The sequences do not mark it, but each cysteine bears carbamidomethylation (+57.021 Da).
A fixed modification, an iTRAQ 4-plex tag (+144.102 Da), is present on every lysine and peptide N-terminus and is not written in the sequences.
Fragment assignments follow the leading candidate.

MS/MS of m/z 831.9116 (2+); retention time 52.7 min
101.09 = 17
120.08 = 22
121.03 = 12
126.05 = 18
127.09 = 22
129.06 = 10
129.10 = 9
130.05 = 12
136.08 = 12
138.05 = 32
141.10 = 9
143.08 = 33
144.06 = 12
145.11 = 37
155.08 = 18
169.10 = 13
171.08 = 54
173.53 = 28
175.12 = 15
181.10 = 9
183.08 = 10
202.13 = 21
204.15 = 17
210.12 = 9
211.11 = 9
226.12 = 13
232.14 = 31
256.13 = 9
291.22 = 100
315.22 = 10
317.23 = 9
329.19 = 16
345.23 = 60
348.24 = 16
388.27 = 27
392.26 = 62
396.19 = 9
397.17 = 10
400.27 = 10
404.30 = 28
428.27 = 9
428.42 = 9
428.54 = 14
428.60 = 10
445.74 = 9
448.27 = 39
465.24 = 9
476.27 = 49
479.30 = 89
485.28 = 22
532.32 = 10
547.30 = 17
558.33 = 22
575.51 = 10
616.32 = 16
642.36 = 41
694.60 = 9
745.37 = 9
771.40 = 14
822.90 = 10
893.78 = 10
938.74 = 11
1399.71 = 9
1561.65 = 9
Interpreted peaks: 291.22 y1 +K | 392.26 y2 +T | 479.30 y3 +S | 642.36 y4 +Y | 771.40 y5 +E | 232.14 b1 +S | 345.23 b2 +L | 476.27 b3 +M | 547.30 b4 +A | 616.32 b5-H2O | 745.37 b6-H2O | 204.15 a1 | 317.23 a2 | 448.27 a3 | 822.90 precursor-H2O++ | 136.08 imm. Y | 145.11 cleaved tag
Hits: {"SLMASEEEYSTK": "high, 99%"}
PTMs: only the fixed ones
Chemical formula: C65[13C]6H115N15[15N]2O26S
Calculated mass: 1661.8062 Da
Share of listed intensity explained: 46%
Precursor neutral mass: 1661.809 Da

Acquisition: The sample originates from Homo sapiens. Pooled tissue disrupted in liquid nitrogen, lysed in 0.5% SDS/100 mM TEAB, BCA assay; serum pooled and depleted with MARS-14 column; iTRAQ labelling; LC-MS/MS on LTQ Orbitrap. Conditions of this sample: material: brain vessel tissue; groups in itraq mix: control and three intracranial aneurysm subgroups (pooled). Proteins were proteolysed with trypsin. Instrument used: LTQ Orbitrap. Fragmentation used: HCD.